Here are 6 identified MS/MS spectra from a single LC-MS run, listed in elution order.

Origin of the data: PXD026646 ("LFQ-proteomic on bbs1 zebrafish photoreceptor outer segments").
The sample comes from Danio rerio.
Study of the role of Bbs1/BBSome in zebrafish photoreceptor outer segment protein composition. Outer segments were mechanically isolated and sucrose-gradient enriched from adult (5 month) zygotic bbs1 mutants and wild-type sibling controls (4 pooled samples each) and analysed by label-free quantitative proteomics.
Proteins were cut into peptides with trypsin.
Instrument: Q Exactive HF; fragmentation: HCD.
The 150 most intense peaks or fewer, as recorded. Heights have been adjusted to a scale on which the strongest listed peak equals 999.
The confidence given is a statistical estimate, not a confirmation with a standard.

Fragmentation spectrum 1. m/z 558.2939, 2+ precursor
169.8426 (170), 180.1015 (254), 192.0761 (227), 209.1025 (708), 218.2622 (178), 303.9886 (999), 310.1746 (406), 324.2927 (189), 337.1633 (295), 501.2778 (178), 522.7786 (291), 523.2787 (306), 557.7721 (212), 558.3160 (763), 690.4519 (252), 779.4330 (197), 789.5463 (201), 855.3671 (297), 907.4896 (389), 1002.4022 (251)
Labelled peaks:
mz,ion
209.10,b2
310.17,y2
337.16,b3
522.78,y8++
523.28,y8++ isotope
779.43,y6
907.49,y7
Top hit: AHQIIQDYK
Probability: 98%
Modifications: none; Chemical formula: C50H78N14O15; Calculated monoisotopic mass: 1114.5771 Da; Precursor error: -3.5 ppm; Species: Danio rerio; Precursor neutral mass: 1114.573 Da

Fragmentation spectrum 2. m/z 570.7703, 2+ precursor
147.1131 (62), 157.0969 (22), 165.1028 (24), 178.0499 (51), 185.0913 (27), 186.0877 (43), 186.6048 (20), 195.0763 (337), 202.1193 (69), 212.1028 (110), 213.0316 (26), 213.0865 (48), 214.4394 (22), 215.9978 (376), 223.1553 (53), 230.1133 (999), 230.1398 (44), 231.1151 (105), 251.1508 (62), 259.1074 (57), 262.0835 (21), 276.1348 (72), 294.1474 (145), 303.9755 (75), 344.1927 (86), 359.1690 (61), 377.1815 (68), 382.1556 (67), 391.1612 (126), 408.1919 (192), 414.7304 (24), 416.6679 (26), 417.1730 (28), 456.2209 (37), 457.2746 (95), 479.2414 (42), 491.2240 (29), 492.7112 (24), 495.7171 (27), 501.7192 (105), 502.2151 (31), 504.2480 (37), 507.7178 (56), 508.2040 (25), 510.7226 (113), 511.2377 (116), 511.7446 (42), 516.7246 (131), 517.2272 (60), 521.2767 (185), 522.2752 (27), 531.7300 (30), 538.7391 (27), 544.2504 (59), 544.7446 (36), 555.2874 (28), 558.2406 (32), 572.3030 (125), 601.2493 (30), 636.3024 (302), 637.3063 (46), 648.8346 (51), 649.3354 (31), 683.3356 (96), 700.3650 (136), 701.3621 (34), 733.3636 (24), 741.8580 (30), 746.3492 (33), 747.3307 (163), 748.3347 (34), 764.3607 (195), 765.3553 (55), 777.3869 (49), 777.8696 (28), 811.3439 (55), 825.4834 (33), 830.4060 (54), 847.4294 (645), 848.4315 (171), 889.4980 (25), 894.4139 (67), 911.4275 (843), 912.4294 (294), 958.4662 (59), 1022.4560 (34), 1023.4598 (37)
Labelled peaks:
mz,ion
147.11,y1
202.12,a2
212.10,b2-H2O
213.09,b2-NH3
230.11,b2
231.12,b2 isotope
262.08,internal NM[Oxidation]
276.13,internal QF
294.15,y2
344.19,y3-CH4SO
359.17,b3-H2O
377.18,b3
391.16,y3-NH3
408.19,y3
456.22,y7++
457.27,y4-CH4SO
504.25,y4-NH3
511.24,y8-H2O++
521.28,y4
522.28,y4 isotope
572.30,y5-CH4SO
636.30,y5
637.31,y5 isotope
700.37,y6-CH4SO
701.36,y6-CH4SO isotope
746.35,y6-H2O
747.33,y6-NH3
748.33,y6-NH3 isotope
764.36,y6
847.43,y7-CH4SO
848.43,y7-CH4SO isotope
911.43,y7
912.43,y7 isotope
1022.46,y8-NH3
1023.46,y8-NH3 isotope
Top hit: TQFQDLNM[Oxidation]K
Probability: 99%
Modifications: oxidation on M8; Chemical formula: C48H77N13O17S; Calculated monoisotopic mass: 1139.5281 Da; Precursor error: -1.8 ppm; Species: Danio rerio; Precursor neutral mass: 1139.526 Da

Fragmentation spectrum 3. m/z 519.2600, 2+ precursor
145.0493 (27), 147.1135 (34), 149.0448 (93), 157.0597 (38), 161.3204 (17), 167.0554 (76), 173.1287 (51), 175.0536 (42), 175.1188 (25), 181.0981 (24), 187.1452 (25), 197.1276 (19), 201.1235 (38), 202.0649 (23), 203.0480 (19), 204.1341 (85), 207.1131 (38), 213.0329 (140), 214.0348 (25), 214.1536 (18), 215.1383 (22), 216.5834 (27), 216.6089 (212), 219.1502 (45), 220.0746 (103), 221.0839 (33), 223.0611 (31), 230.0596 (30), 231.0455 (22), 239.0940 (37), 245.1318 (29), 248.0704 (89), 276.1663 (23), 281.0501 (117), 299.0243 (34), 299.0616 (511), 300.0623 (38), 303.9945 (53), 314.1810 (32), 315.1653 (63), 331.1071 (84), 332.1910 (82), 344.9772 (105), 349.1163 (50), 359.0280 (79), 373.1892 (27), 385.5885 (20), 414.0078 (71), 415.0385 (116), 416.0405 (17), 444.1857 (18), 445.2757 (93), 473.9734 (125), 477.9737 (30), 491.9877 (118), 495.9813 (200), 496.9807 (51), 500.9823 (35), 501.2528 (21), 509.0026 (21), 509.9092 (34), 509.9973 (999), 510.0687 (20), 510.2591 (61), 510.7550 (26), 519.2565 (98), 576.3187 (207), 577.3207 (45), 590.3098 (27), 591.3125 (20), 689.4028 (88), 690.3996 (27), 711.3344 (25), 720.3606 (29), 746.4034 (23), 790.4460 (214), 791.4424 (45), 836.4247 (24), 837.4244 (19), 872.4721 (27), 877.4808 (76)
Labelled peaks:
mz,ion
147.11,y1
204.13,y2
220.07,a2
230.06,b2-H2O
248.07,b2
314.18,y3-H2O
315.17,y3-NH3
331.11,b3-H2O
332.19,y3
349.12,b3
373.19,internal MLQ
444.19,b4-H2O
445.28,y4
510.26,prec-H2O++
519.26,prec++
576.32,y5
577.32,y5 isotope
689.40,y6
790.45,y7
791.44,y7 isotope
877.48,y8
Top hit: C[Carbamidomethyl]STIMLQGK
Probability: 99%
Modifications: carbamidomethylation on C1; Chemical formula: C42H76N12O14S2; Calculated monoisotopic mass: 1036.5045 Da; Precursor error: +0.9 ppm; Species: Danio rerio; Precursor neutral mass: 1036.505 Da

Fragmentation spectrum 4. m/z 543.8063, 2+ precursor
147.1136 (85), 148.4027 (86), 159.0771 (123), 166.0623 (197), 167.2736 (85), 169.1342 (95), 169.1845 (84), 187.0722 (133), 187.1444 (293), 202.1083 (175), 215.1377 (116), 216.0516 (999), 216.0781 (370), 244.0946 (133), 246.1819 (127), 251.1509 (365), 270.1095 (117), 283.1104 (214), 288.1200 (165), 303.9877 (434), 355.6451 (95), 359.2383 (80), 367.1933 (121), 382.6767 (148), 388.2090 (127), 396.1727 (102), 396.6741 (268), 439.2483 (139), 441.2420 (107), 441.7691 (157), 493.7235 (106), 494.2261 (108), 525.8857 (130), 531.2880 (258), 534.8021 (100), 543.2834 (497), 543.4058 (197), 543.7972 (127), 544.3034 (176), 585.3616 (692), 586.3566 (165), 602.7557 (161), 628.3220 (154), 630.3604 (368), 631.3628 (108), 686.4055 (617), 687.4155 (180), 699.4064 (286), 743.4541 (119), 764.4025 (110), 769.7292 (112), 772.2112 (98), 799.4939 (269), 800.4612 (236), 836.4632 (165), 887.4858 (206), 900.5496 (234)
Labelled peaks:
mz,ion
147.11,y1
159.08,a2
187.07,b2
246.18,y2
270.11,b3-H2O
288.12,b3
441.77,y8-H2O++
534.80,prec-H2O++
585.36,y5
686.41,y6
799.49,y7
900.55,y8
Top hit: ADTLTPLEVK
Probability: 99%
Modifications: none; Chemical formula: C48H83N11O17; Calculated monoisotopic mass: 1085.5968 Da; Precursor error: +1.1 ppm; Precursor neutral mass: 1085.598 Da

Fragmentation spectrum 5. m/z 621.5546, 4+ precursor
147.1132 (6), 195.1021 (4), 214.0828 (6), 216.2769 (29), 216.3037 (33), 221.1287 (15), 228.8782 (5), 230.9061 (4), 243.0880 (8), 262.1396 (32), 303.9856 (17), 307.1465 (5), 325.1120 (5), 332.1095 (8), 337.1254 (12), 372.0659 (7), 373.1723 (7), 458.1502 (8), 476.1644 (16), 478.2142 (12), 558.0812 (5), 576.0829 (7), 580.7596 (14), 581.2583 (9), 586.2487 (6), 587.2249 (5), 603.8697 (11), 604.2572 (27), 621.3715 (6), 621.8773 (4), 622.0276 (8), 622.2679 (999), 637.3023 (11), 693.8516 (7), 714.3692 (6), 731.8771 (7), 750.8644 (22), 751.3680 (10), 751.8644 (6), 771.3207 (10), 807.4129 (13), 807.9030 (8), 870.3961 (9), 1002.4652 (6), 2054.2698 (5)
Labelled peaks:
mz,ion
580.76,y9++
581.26,y9++ isotope
637.30,y10++
693.85,y11++
750.86,y12++
751.37,y12++ isotope
751.86,y12++ 2nd isotope
771.32,b7
807.41,y13++
870.40,b8
Top hit: RATDPDDVINLIPAC[Carbamidomethyl]EREENR
Probability: 90%
Modifications: carbamidomethylation on C15; Chemical formula: C101H167N33O38S; Calculated monoisotopic mass: 2482.1870 Da; Precursor error: +0.9 ppm; Species: Danio rerio; Precursor neutral mass: 2482.189 Da

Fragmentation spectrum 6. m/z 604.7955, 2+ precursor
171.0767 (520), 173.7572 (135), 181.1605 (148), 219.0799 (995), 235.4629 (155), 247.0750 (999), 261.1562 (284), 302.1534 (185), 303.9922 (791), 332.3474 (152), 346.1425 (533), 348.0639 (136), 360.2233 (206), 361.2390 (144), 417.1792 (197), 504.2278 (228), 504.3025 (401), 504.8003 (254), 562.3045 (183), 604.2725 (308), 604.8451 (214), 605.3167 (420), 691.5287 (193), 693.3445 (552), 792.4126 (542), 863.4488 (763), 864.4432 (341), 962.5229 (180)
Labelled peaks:
mz,ion
219.08,a2
247.08,b2
261.16,y2
302.15,internal MVA
346.14,b3
360.22,y3
417.18,b4
562.30,y5
693.34,y6
792.41,y7
863.45,y8
962.52,y9
Top hit: DMVAVMMAVNK
Probability: 99%
Modifications: none; Chemical formula: C50H89N13O15S3; Calculated monoisotopic mass: 1207.5763 Da; Precursor error: +0.1 ppm; Species: Danio rerio; Precursor neutral mass: 1207.576 Da